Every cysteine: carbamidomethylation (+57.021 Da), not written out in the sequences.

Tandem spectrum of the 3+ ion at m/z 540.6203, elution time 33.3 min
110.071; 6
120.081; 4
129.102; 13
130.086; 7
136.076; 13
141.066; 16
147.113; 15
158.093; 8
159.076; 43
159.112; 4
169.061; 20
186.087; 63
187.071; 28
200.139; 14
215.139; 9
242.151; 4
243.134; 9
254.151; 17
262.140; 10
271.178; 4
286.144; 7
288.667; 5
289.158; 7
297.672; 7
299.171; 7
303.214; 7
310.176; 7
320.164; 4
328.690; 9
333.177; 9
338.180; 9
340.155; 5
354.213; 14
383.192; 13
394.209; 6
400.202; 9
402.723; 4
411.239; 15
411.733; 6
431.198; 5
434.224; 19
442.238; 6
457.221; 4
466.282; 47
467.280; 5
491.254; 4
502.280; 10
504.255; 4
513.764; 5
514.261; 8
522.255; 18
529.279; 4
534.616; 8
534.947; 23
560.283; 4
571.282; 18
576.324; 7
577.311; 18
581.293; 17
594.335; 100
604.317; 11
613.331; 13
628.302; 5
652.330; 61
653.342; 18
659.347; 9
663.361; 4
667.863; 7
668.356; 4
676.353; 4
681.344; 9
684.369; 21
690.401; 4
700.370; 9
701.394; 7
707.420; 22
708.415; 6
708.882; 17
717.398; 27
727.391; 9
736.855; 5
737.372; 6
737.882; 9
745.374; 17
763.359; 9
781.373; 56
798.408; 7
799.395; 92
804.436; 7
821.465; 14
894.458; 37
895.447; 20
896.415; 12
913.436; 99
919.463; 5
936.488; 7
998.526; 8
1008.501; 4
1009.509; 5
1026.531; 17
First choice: DAVRELDNLQYRK - high
PTMs: none | Elemental formula: C69H114N22O23 | Theoretical neutral mass: 1618.8427 Da | Precursor mass error: -2.2 ppm | Bonds covered: 12 of 12 | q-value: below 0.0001 | Measured neutral mass: 1618.839 Da
Interpreted peaks:
129.102 → y1-H2O+
130.086 → y1-NH3+
136.076 → imm(Y)
147.113 → y1+
159.076 → a2+
169.061 → b2-H2O+
187.071 → b2+
215.139 → EL-CO internal
242.151 → LQ internal
243.134 → EL internal
286.144 → b3+
289.158 → y4-NH3++
297.672 → y4++
303.214 → y2+
354.213 → y5++
400.202 → b7++
402.723 → y6-NH3++
411.239 → y6++
442.238 → b4+
457.221 → b8++
466.282 → y3+
502.280 → y12+++
513.764 → b9++
514.261 → RELD internal
534.616 → precursor-H2O+++
534.947 → precursor-NH3+++
571.282 → b5+
576.324 → y4-H2O+
577.311 → y4-NH3+
581.293 → y9-NH3++
594.335 → y4+
659.347 → y10-NH3++
667.863 → y10++
684.369 → b6+
690.401 → y5-NH3+
707.420 → y5+
708.882 → y11-NH3++
717.398 → y11++
737.372 → b12++
799.395 → b7+
804.436 → y6-NH3+
821.465 → y6+
896.415 → b8-NH3+
913.436 → b8+
919.463 → y7-NH3+
936.488 → y7+
998.526 → a9+
1008.501 → b9-H2O+
1009.509 → b9-H2O+ iso1
1026.531 → b9+

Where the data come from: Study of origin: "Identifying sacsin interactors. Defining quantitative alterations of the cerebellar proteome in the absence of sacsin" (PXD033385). The study's record names Homo sapiens and Mus musculus. enzyme=trypsin. The data were collected using HCD fragmentation.